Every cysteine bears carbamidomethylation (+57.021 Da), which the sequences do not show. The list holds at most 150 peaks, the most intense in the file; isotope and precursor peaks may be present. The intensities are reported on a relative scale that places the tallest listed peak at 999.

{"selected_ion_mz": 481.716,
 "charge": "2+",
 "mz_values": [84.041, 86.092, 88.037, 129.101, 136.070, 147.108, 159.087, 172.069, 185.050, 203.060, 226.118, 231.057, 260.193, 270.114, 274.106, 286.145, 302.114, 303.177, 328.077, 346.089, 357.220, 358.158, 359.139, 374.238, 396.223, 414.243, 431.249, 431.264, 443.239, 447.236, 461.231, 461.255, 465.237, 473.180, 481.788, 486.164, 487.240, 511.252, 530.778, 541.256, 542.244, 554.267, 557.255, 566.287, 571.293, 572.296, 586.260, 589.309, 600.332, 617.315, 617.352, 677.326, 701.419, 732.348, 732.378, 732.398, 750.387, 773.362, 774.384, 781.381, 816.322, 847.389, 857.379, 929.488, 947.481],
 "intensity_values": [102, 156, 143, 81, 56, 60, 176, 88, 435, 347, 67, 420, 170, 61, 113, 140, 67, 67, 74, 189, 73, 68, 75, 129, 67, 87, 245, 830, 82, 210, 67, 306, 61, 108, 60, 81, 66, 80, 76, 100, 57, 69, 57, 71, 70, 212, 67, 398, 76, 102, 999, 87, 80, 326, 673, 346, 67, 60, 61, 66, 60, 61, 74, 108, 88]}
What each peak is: 260.19 = y2 +IK; 374.24 = y3 +N; 431.26 = y4 +G; 617.35 = y5 +W; 732.38 = y6 +D; 847.39 = y7 +D; 231.06 = b2 +DD; 346.09 = b3 +D; 816.32 = b7; 129.10 = y1-H2O; 357.22 = y3-NH3; 414.24 = y4-NH3; 328.08 = b3-H2O; 359.14 = DWG internal; 473.18 = DWGN internal
Leading candidate: DDDWGNIK
Probability correct: 0.99
Lower-ranked matches: none close
Mods: none
Calculated mass: 961.4141 Da
Cleavages seen: 7 of 7
Protein match: Ubiquitin carboxyl-terminal hydrolase 14 (USP14, P54578)
Location: 55-62
Taxon: Homo sapiens
Observed mass: 961.417 Da
Order not fixed by the main ion series: none

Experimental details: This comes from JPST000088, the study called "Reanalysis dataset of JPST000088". Organism(s): Homo sapiens. The enzyme used for digestion was trypsin. The mass spectrometer used for acquisition was TripleTOF 5600.